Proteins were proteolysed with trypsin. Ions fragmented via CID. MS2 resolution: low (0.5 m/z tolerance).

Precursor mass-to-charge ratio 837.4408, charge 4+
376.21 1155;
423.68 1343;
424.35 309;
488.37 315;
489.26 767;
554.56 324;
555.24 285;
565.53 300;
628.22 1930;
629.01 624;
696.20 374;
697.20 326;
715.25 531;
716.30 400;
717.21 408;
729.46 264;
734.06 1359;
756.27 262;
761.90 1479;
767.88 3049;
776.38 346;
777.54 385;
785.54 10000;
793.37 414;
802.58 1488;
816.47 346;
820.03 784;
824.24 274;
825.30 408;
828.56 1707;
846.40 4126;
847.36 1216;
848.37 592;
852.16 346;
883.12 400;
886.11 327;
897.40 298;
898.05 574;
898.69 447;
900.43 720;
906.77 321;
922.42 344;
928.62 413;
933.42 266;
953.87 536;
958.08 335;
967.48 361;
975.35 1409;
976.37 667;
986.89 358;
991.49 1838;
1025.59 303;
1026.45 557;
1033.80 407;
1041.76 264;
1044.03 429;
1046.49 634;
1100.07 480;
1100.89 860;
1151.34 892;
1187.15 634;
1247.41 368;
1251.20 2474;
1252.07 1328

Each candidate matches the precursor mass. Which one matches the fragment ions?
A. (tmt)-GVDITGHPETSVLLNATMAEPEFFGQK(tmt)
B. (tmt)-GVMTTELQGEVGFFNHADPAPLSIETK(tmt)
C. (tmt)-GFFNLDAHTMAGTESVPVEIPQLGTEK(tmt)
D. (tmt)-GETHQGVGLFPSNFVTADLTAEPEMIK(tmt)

(tmt)-GETHQGVGLFPSNFVTADLTAEPEMIK(tmt), choice D. Count of matched b and y ions: 6 for A, 6 for B, 6 for C and 18 for D.

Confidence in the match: very high
Ion assignments: 846.40 is y5; 1251.20 is b22++; 628.22 is b10++; 975.35 is y6; 423.68 is y5++; 847.36 is y5 M+1; 376.21 is y1; 1151.34 is b20++; 1100.89 is b19++; 900.43 is b15++; 976.37 is y6 M+1; 1044.03 is b18++; 967.48 is a8; 897.40 is y14++